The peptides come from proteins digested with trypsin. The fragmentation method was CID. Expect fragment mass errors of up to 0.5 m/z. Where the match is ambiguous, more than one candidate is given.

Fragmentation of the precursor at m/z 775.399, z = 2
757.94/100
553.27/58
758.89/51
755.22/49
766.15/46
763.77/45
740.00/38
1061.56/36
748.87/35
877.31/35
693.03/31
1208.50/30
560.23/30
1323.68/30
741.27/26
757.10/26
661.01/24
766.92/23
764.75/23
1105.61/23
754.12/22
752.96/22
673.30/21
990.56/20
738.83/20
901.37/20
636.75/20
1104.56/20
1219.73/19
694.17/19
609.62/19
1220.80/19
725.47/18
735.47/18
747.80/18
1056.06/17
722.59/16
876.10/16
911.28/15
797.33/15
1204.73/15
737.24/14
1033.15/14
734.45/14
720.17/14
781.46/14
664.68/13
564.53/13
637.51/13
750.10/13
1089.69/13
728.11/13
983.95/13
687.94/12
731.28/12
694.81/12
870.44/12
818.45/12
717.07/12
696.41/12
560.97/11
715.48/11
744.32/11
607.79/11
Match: LLDFC(cam)DILDVQAK (about even) / LIDFC(cam)DILDVQAK (about even)
I/L variants: identical fragment masses.
Annotation (best match): 560.23 y5, 673.30 y6, 901.37 y8, 1061.56 y9, 1208.50 y10, 1323.68 y11, 877.31 b7, 990.56 b8, 1105.61 b9, 1204.73 b10, 766.15 precursor-H2O^2